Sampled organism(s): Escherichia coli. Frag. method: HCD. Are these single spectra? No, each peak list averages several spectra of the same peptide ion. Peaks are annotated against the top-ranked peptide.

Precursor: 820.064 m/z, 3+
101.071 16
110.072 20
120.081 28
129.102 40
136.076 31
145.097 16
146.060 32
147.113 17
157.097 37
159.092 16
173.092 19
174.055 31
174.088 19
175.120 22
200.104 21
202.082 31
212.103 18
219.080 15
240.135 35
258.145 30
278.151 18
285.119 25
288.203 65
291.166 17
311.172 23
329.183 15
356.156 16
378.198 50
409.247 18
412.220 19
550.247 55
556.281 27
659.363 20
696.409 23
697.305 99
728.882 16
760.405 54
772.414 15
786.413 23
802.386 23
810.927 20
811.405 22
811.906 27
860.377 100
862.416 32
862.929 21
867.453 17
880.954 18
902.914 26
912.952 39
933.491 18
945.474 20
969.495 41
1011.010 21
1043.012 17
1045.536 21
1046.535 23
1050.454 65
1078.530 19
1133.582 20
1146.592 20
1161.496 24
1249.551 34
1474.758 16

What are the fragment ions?
120.08 F immonium, 174.09 a2, 175.12 y1, 202.08 b2, 285.12 b3-18, 288.20 y2, 356.16 b4-18, 696.41 y6-64, 760.41 y6, 811.91 y13^2, 880.95 y15-64^2, 912.95 y15^2, 969.50 y16^2, 1011.01 y17-64^2, 1043.01 y17^2, 1046.54 y18-64^2, 1078.53 y18^2, 1133.58 y9

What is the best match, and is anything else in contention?
- NSTAM[+15.9949]LTTFNEVNMKPIM[+15.9949]DLR (very high)

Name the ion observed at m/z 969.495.
m/z 969.495 is identified as y16^2, representing the last 16 residues (LTTFNEVNMKPIMDLR), charge 2+.

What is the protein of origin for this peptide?
Dihydrolipoyllysine-residue succinyltransferase component of 2-oxoglutarate dehydrogenase complex (sucB, P0AFG6), residues 197 to 217.

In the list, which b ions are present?
b2.